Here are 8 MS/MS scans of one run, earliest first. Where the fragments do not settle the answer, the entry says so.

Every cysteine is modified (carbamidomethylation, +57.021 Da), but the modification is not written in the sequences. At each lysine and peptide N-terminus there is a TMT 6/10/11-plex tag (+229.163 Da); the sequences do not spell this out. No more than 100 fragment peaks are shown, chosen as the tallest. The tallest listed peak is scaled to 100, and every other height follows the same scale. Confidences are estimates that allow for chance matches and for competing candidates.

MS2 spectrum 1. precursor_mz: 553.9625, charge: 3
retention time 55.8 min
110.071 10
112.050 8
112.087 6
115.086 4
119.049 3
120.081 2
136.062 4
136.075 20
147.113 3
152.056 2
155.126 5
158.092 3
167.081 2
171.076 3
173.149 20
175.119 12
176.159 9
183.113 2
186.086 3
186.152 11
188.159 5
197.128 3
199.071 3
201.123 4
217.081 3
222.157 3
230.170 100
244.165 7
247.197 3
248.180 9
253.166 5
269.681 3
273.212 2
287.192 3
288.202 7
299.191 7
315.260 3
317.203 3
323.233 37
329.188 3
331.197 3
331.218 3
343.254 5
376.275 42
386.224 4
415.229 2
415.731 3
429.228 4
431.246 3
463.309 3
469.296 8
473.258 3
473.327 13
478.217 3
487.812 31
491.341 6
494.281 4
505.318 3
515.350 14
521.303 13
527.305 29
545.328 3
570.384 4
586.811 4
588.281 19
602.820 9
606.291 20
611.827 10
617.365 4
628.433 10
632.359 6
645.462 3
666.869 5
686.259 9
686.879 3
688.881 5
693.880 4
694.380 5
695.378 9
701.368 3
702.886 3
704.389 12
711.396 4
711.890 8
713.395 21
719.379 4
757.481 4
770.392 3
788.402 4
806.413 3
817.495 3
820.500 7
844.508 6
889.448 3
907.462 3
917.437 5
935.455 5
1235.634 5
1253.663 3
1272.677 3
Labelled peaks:
376.28,y1
645.46,y3
323.23,y3++
487.81,y6++
545.33,y7++
632.36,y9++
686.26,b4
515.35,y2-NH3
628.43,y3-NH3
757.48,y4-NH3
844.51,y5-NH3
386.22,b2-H3PO4
473.26,b3-H3PO4
588.28,b4-H3PO4
701.37,b5-H3PO4
788.40,b6-H3PO4
917.44,b7-H3PO4
521.30,prec-H3PO4+++
112.09,Imm-R-NH3
230.17,intact tag
Top hit: S[+79.9663]SSDLSEIRK
Confidence: toss-up
Alternative assignments: SS[+79.9663]SDLSEIRK - toss-up; SSS[+79.9663]DLSEIRK - long shot
Too few site-determining ions to place the modification firmly.
Neutral mass: 1658.866 Da

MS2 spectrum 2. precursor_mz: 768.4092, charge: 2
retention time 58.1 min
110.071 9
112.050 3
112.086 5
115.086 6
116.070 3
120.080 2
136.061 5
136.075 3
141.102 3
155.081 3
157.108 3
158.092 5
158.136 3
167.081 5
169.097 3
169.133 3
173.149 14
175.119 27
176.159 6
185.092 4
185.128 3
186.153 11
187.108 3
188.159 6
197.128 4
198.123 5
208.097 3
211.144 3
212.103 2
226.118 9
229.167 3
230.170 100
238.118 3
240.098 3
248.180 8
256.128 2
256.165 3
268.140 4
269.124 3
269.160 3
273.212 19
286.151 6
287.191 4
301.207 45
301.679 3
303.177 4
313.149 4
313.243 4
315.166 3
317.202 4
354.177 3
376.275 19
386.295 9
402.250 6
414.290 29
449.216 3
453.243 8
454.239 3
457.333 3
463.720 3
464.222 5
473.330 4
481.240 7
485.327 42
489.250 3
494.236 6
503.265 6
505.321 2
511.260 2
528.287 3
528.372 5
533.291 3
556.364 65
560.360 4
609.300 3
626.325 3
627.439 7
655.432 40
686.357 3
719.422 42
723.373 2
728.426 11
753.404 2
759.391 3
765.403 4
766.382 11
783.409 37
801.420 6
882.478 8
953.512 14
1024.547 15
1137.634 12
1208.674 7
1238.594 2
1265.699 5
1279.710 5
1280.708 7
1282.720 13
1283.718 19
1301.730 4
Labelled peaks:
175.12,y1
303.18,y2
402.25,y3
301.21,b1
414.29,b2
485.33,b3
556.36,b4
655.43,b5
157.11,y1-H2O
158.09,y1-NH3
286.15,y2-NH3
528.29,y5-H3PO4
686.36,y7-H3PO4
783.41,y8-H3PO4
882.48,y9-H3PO4
953.51,y10-H3PO4
1024.55,y11-H3PO4
1137.63,y12-H3PO4
609.30,y12-H2O++
273.21,a1
386.30,a2
457.33,a3
528.37,a4
627.44,a5
719.42,prec-H3PO4++
167.08,internal PS-H2O
169.13,internal VP-CO
185.09,internal PS
185.13,internal LA
197.13,internal VP
238.12,internal PSA-H2O
256.13,internal PSA
256.17,internal LAA
313.15,internal PSAG
112.09,Imm-R-NH3
230.17,intact tag
Top hit: ALAAVPSAGS[+79.9663]VQR
Confidence: likely
Alternative assignments: ALAAVPS[+79.9663]AGSVQR - long shot
Too few site-determining ions to place the modification firmly.
Neutral mass: 1534.804 Da

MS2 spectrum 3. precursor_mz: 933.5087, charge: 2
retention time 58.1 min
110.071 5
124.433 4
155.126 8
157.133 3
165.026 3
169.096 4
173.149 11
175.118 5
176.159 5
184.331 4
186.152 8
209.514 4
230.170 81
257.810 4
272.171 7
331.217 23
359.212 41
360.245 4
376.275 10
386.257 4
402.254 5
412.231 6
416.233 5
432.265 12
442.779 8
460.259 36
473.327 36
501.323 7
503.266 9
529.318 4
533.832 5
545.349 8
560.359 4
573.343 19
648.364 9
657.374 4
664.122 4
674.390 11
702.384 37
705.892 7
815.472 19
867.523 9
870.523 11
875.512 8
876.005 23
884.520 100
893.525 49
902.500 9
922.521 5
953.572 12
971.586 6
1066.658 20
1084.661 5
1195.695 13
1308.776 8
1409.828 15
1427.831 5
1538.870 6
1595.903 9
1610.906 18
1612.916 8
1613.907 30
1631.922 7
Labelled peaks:
376.28,y1
473.33,y2
442.78,y6++
359.21,b1
460.26,b2
573.34,b3
702.38,b4
815.47,b5
867.52,y6-NH3
953.57,y7-H3PO4
1066.66,y8-H3PO4
533.83,y8-H3PO4++
1195.70,y9-H3PO4
1308.78,y10-H3PO4
1409.83,y11-H3PO4
648.36,b10-H3PO4++
331.22,a1
432.27,a2
545.35,a3
674.39,a4
884.52,prec-H3PO4++
412.23,internal PTGR
230.17,intact tag
Top hit: ETIELS[+79.9663]PTGRPK
Confidence: likely
Alternative assignments: ETIELSPT[+79.9663]GRPK - long shot
Too few site-determining ions to place the modification firmly.
Neutral mass: 1865.003 Da

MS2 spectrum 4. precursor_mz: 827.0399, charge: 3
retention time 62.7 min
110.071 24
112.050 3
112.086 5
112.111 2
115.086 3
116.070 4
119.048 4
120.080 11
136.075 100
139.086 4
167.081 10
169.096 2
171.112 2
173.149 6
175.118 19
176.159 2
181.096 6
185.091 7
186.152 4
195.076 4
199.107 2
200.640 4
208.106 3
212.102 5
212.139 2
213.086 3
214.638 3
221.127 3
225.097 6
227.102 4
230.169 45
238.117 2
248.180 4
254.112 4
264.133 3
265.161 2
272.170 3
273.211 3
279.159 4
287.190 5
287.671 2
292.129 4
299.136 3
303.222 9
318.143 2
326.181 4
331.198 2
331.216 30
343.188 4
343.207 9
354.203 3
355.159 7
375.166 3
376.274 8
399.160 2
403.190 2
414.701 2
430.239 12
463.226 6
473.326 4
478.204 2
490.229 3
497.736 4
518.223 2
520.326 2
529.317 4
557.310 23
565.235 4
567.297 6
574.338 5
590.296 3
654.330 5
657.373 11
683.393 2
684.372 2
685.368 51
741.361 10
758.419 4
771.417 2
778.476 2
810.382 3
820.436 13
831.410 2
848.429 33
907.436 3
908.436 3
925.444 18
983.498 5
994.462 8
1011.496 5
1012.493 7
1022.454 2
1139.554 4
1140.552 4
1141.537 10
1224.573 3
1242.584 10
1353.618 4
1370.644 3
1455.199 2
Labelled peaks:
175.12,y1
343.21,y3
430.24,y4
567.30,y5
654.33,y6
741.36,y7
414.70,y8++
925.44,y9
463.23,y9++
331.22,b1
557.31,b3
685.37,b4
848.43,b5
1011.50,b6
1139.55,b7
326.18,y3-NH3
810.38,y8-H2O
907.44,y9-H2O
497.74,y10-H3PO4++
1141.54,y11-H3PO4
1242.58,y12-H3PO4
831.41,b5-NH3
994.46,b6-NH3
1370.64,b9-NH3
303.22,a1
529.32,a3
657.37,a4
820.44,a5
983.50,a6
167.08,internal PS-H2O
169.10,internal PA
185.09,internal PS
199.11,internal PE-CO
225.10,internal SH
227.10,internal PE
264.13,internal QY-CO
292.13,internal QY
355.16,internal PEQ
399.16,internal SSSH
518.22,internal PEQY
110.07,Imm-H
112.09,Imm-R-NH3
120.08,Imm-F
136.08,Imm-Y
230.17,intact tag
908.44,y9-H2O M+1
1140.55,b7 M+1
Top hit: TPEQYYQTFS[+79.9663]PSSSHSPAR
Confidence: near certain
Alternative assignments: none close
Mods: phosphorylation on S10 | Chemical formula: C103[13C]4H157N27[15N]O38P | Neutral mass: 2478.098 Da

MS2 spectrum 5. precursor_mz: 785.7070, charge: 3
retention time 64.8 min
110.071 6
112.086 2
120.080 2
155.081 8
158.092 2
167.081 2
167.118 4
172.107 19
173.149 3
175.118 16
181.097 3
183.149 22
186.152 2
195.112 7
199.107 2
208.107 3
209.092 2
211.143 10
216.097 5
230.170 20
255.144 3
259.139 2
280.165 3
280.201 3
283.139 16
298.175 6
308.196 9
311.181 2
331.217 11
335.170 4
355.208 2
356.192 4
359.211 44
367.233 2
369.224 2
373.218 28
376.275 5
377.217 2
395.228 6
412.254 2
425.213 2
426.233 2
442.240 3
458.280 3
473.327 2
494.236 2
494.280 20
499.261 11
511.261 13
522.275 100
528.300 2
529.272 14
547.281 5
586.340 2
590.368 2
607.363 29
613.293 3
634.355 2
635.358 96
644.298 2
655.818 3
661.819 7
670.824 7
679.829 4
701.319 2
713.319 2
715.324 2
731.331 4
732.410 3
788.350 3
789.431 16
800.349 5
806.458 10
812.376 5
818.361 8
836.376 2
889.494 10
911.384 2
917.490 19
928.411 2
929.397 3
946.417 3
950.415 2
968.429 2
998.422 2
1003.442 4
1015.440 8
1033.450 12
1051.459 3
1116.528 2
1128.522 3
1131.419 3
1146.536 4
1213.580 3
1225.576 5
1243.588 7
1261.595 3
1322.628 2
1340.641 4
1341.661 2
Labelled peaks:
175.12,y1
373.22,y3
1131.42,y10
359.21,b1
522.28,b2
635.36,b3
732.41,b4
789.43,b5
917.49,b6
158.09,y1-NH3
259.14,y2-NH3
355.21,y3-H2O
356.19,y3-NH3
442.24,y4-H3PO4
529.27,y5-H3PO4
644.30,y6-H3PO4
731.33,y7-H3PO4
818.36,y8-H3PO4
946.42,y9-H3PO4
1033.45,y10-H3PO4
1146.54,y11-H3PO4
1243.59,y12-H3PO4
1340.64,y13-H3PO4
670.82,y13-H3PO4++
331.22,a1
494.28,a2
607.36,a3
889.49,a6
155.08,internal PG
167.12,internal PP-CO
181.10,internal PT-H2O
183.15,internal IP-CO
195.11,internal PP
199.11,internal PT
211.14,internal IP
216.10,internal SQ
280.17,internal PLS-H2O
283.14,internal PGQ
298.18,internal PLS
308.20,internal PPL
395.23,internal PPLS
426.23,internal PLSQ
112.09,Imm-R-NH3
230.17,intact tag
Top hit: EYIPGQPPLSQSSDSS[+79.9663]PTR
Confidence: likely
Alternative assignments: EYIPGQPPLSQSS[+79.9663]DSSPTR - long shot; EYIPGQPPLSQSSDS[+79.9663]SPTR - long shot
Too few site-determining ions to place the modification firmly.
Neutral mass: 2354.099 Da

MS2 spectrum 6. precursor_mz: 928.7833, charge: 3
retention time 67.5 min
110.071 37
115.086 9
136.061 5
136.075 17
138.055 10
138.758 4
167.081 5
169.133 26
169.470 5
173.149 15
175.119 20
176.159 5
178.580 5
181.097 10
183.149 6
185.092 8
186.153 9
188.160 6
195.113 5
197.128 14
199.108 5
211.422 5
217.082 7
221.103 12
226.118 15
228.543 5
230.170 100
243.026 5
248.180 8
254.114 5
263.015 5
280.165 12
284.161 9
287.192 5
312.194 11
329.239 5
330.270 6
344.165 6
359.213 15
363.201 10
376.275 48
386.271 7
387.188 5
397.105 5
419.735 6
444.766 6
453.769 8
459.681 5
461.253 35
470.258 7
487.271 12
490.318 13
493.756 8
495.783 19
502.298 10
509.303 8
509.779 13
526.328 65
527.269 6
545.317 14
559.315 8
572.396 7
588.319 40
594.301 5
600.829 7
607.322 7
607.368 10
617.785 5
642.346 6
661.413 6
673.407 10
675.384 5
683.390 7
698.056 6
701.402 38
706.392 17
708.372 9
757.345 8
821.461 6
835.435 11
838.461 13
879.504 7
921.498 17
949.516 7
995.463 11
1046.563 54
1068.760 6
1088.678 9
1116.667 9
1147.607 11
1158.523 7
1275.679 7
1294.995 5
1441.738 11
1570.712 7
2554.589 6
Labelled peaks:
175.12,y1
607.32,y5
708.37,y6
821.46,y7
949.52,y8
1046.56,y9
1147.61,y10
1275.68,y11
359.21,b1
487.27,b2
588.32,b3
701.40,b4
838.46,b5
419.74,b5++
683.39,b4-H2O
921.50,b6-H3PO4
461.25,b6-H3PO4++
509.78,b7-H3PO4++
559.32,b8-H3PO4++
673.41,a4
344.17,internal PVM[+15.9949]
110.07,Imm-H
230.17,intact tag
Top hit: EQTLHT[+79.9663]PVM[+15.9949]M[+15.9949]QTPQLTSTIMR
Confidence: near certain
Alternative assignments: none close
Mods: phosphorylation on T6, oxidation on M9 and oxidation on M10 | Chemical formula: C111[13C]4H196N30[15N]O40PS3 | Neutral mass: 2783.328 Da

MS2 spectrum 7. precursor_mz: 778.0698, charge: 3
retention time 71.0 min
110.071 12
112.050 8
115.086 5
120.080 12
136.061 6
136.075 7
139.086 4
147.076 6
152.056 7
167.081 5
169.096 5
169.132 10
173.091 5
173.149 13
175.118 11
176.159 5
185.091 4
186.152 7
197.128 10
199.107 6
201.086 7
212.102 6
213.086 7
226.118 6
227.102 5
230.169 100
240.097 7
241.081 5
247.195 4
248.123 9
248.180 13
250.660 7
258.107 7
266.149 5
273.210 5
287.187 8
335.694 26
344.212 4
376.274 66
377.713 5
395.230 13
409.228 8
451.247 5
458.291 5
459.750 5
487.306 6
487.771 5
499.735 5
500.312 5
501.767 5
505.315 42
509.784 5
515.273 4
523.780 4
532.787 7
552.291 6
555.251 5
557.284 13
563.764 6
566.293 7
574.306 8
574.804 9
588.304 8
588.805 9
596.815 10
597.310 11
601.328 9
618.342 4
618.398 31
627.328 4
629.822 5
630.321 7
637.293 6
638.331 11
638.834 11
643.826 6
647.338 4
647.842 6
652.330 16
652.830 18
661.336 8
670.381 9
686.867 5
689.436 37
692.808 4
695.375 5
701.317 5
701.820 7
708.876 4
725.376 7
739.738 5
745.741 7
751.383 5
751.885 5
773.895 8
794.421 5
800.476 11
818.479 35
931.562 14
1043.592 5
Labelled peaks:
376.27,y1
505.32,y2
618.40,y3
689.44,y4
818.48,y5
931.56,y6
344.21,b1
500.31,b2
250.66,b2++
637.29,b8++
701.32,b9++
487.31,y2-H2O
670.38,b4-H3PO4
335.69,b4-H3PO4++
409.23,b5-H3PO4++
459.75,b6-H3PO4++
499.74,b6-H2O++
523.78,b7-H3PO4++
563.76,b7-H2O++
588.30,b8-H3PO4++
652.33,b9-H3PO4++
692.81,b9-NH3++
708.88,b10-H3PO4++
120.08,Imm-F
230.17,intact tag
588.81,b8-H3PO4++ M+1
652.83,b9-H3PO4++ M+1
701.82,b9++ M+1
Top hit: NRTS[+79.9663]FTQEQIEALEK
Confidence: likely
Alternative assignments: NRT[+79.9663]SFTQEQIEALEK - long shot
Too few site-determining ions to place the modification firmly.
Neutral mass: 2331.188 Da

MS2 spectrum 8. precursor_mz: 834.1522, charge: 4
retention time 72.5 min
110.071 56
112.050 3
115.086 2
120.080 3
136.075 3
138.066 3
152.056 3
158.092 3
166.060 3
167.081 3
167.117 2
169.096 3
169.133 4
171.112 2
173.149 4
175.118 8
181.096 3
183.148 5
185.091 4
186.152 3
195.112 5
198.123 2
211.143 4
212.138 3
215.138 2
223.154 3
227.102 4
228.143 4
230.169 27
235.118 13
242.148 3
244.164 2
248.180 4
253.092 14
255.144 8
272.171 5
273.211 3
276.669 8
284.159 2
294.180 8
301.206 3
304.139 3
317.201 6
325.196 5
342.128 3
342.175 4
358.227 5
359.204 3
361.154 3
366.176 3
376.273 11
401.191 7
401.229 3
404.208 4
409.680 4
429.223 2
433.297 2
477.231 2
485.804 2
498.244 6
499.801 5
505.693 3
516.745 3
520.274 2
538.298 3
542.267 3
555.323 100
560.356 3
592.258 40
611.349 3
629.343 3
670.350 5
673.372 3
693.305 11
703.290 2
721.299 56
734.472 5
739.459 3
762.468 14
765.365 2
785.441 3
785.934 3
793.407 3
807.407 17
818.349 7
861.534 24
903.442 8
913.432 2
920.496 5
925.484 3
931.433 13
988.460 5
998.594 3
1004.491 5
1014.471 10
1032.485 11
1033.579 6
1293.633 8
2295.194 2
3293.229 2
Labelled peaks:
175.12,y1
272.17,y2
359.20,y3
555.32,y5
670.35,y6
807.41,y7
404.21,y7++
920.50,y8
1033.58,y9
317.20,b1
477.23,b2
592.26,b3
721.30,b4
818.35,b5
931.43,b6
1032.49,b7
158.09,y1-NH3
255.14,y2-NH3
342.18,y3-NH3
538.30,y5-NH3
629.34,y11-NH3++
703.29,b4-H2O
913.43,b6-H2O
1014.47,b7-H2O
765.37,b12-H3PO4++
693.31,a4
903.44,a6
1004.49,a7
167.08,internal SP-H2O
167.12,internal PP-CO
183.15,internal PL-CO
185.09,internal SP
195.11,internal PP
211.14,internal PL
215.14,internal LT
227.10,internal EP
235.12,internal PH
242.15,internal LQ
253.09,internal HD
284.16,internal PVS
342.13,internal DEP
366.18,internal IHD
429.22,internal PPPH
110.07,Imm-H
230.17,intact tag
Top hit: SCDEPLTPPPHS[+79.9663]PTSM[+15.9949]LQLIHDPVSPR
Confidence: very likely
Alternative assignments: none close
Mods: phosphorylation on S12 and oxidation on M16 | Chemical formula: C138[13C]4H227N37[15N]O48PS2 | Neutral mass: 3332.580 Da

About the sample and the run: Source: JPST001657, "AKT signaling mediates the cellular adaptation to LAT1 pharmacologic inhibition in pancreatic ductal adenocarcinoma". Taxonomy: Homo sapiens. The study asks how pancreatic cancer cells adapt to pharmacologic inhibition of the amino acid transporter LAT1. MIA PaCa-2 cells were treated with the LAT1 inhibitor JPH203, and a second experiment combined it with the AKT inhibitor MK-2206. Each experiment is one TMT-multiplexed set: the phosphoproteomics set was enriched by IMAC and run as several fractions, and the combination set was run as two runs. Protease for the digest: trypsin. The peptides were measured on Q Exactive.